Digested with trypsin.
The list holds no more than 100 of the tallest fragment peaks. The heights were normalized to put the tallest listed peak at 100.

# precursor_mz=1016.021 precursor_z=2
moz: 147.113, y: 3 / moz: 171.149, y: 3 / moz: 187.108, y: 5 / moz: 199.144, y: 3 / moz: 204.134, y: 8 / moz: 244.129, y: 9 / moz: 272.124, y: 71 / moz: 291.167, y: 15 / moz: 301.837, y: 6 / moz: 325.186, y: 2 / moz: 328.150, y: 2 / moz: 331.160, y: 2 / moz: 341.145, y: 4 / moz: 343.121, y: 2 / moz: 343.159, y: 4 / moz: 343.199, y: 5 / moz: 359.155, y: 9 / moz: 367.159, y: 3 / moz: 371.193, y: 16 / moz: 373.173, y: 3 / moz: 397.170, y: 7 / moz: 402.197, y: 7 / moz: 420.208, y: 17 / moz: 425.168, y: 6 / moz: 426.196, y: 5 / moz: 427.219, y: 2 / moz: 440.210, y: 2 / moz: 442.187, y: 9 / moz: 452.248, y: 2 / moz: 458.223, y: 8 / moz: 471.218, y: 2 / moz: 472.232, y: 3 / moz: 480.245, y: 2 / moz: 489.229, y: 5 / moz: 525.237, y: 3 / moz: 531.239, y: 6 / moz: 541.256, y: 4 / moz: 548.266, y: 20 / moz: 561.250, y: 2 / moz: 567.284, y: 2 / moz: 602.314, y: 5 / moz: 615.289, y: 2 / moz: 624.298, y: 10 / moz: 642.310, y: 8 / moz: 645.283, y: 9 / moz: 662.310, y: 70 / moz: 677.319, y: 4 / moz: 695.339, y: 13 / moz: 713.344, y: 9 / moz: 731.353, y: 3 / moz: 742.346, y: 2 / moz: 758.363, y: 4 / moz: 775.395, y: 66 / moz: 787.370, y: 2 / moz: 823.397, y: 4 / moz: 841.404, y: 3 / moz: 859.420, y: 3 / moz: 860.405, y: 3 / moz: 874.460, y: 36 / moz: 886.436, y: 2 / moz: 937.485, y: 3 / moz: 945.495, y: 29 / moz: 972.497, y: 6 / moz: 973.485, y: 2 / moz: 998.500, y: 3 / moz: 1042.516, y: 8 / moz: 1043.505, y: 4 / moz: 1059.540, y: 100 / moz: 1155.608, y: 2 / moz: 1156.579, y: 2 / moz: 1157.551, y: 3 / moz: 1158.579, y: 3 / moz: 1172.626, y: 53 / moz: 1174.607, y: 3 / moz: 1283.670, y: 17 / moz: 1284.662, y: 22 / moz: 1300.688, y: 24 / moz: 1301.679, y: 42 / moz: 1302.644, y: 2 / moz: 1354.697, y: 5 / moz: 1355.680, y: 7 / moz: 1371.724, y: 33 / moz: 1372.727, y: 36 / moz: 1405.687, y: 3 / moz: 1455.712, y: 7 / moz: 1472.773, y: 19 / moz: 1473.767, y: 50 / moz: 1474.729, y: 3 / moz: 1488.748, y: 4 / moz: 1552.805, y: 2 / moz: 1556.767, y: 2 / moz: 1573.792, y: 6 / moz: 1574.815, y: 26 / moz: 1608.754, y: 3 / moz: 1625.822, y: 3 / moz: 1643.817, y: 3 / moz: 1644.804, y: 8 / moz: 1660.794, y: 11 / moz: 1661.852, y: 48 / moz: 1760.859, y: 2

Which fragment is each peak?
1059.540 y10; 272.124 b3; 662.310 y6; 775.395 y7; 1172.626 y11; 874.460 y8; 1372.727 y13 M+1; 1371.724 y13; 945.495 y9; 1300.688 y12; 1284.662 y12-NH3 M+1; 548.266 y5; 1472.773 y14; 1283.670 y12-NH3; 420.208 y4; 371.193 b4; 291.167 y3; 244.129 a3; 713.344 b8-H2O; 645.283 y6-NH3; 642.310 b7-H2O; 204.134 y2; 458.223 b5; 1042.516 y10-NH3; 402.197 y4-H2O; 972.497 b10; 531.239 y5-NH3; 343.199 a4; 187.108 y2-NH3; 1354.697 y13-NH3; 541.256 b6-H2O; 758.363 y7-NH3; 199.144 int. VV; 731.353 b8; 859.420 b9; 1643.817 y16-NH3; 841.404 b9-H2O; 147.113 y1; 171.149 int. VV-CO; 440.210 b5-H2O; 1155.608 y11-NH3

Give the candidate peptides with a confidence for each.
GDVVSTTAQINAVINQESGK
Match confidence: high